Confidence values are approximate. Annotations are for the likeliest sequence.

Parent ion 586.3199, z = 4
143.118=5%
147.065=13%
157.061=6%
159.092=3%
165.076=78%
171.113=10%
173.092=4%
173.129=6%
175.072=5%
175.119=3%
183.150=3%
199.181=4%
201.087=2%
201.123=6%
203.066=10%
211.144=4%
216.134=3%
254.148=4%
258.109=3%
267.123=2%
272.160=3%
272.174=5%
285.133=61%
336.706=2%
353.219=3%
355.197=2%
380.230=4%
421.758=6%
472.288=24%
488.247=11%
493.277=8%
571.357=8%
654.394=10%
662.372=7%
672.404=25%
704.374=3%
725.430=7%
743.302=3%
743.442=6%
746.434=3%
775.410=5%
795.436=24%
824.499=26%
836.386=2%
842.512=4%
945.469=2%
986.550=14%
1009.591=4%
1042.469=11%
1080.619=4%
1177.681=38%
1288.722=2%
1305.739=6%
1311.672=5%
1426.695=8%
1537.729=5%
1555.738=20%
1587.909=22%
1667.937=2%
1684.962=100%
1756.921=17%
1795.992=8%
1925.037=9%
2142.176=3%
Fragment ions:
a2: 173.092
y1: 175.119
b2: 201.087
internal ASL-H2O: 254.148
internal ASL: 272.160
internal PPGK: 380.230
y10: 1009.591
y11: 1080.619
y12: 1177.681
y13-NH3: 1288.722
y13: 1305.739
y16: 1587.909
y17-NH3: 1667.937
y17: 1684.962
y18-H2O: 1795.992
y19-NH3: 1925.037
y21: 2142.176
What it could be:
1) EASLQEPPGKQPAAGLPGRPVSR: 0.90
Formula: C101H168N32O32
Error: +0.1 ppm
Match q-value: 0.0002
Observed mass: 2341.250 Da
Stretches of unproven order: E1-A2, S3-E6, P8-K10, A14-S22

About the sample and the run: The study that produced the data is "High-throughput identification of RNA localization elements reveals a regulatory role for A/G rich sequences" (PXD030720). Sample organism: Mus musculus. Recorded for this sample: material: RNA pull-down eluate from differentiated neuronal cell lysate; extract: desthiobiotinylated RNA affinity purification. Digestion: trypsin. Instrument: Q Exactive HF. Where isotope peaks gave a fragment's charge, it was converted to its singly charged m/z.